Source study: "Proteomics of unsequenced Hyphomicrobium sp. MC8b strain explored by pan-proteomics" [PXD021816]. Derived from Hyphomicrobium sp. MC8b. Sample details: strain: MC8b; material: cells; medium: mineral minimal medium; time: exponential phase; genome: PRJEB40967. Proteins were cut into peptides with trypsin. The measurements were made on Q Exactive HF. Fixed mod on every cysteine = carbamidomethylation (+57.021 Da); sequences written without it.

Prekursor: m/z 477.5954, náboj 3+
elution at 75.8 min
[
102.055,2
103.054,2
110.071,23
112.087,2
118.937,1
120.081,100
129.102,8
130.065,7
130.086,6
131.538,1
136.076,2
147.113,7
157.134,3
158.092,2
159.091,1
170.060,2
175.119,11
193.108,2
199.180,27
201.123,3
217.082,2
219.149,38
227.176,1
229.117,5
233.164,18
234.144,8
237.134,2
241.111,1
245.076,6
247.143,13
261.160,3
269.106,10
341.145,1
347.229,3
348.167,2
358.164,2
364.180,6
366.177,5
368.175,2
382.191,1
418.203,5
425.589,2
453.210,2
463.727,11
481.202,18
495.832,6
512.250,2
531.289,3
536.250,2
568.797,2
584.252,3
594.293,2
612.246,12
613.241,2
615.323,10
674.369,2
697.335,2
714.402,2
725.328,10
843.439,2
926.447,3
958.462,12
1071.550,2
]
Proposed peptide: VFLIDEVHMLSK
Confidence: 50%
Also possible: VFIIDEVHMLSK (confidence 50%)
Precursor neutral mass: 1429.764 Da
Assignments under the best match: 120.081 is imm F, 219.149 is a2, 199.180 is internal LI-28, 110.071 is imm H, 233.164 is internal FL-28, 481.202 is internal DEVH, 247.143 is b2, 958.462 is y8, 615.323 is y5, 269.106 is internal HM, 129.102 is y1-18, 234.144 is y2, 147.113 is y1, 130.086 is y1-17, 245.076 is internal DE, 366.177 is internal EVH, 229.117 is internal ID, 261.160 is internal FL, 347.229 is y3, 201.123 is internal LS, 368.175 is internal VHM, 348.167 is internal EVH-18, 714.402 is y6, 217.082 is internal DE-28, 237.134 is internal VH, 843.439 is y7, 1071.550 is y9, 102.055 is imm E, 382.191 is internal HML, 227.176 is internal LI, 241.111 is internal HM-28